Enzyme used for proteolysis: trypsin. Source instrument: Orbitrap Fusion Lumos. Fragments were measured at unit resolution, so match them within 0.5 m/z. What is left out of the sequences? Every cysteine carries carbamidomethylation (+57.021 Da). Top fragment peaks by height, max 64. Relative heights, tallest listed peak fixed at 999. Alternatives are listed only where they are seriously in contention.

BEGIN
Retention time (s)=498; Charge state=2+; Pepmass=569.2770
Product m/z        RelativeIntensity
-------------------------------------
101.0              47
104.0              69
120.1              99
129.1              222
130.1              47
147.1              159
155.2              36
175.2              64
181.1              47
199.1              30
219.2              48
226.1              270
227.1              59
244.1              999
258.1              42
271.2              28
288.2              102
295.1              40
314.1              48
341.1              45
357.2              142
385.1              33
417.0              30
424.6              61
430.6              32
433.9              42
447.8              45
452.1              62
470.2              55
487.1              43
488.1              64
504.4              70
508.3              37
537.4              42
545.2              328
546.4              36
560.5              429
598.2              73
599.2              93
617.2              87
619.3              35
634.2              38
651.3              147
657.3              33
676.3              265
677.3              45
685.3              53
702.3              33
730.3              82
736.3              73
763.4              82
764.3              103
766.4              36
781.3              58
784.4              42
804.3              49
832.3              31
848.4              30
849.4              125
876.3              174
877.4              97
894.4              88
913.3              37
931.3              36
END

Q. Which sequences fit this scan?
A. KDKDM(+15.99)LEDK
How sure: very high
Close rivals: n/a

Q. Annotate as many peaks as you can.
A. {"b2": 244.1, "parent-H2O++": 560.5, "b2-H2O": 226.1, "y1-H2O": 129.1, "y1": 147.1, "y5": 651.3, "y7": 894.4, "b5-NH3": 617.2, "b6-NH3": 730.3, "y4": 504.4, "b4-NH3": 470.2, "a1": 101.0, "y7++": 447.8, "y6": 766.4, "a7": 848.4}

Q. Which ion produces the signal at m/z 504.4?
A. m/z 504.4 represents y4, namely the last 4 residues (LEDK), charge 1+.

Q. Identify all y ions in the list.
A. y1, y4, y5, y6 and y7.

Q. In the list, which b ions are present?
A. b2.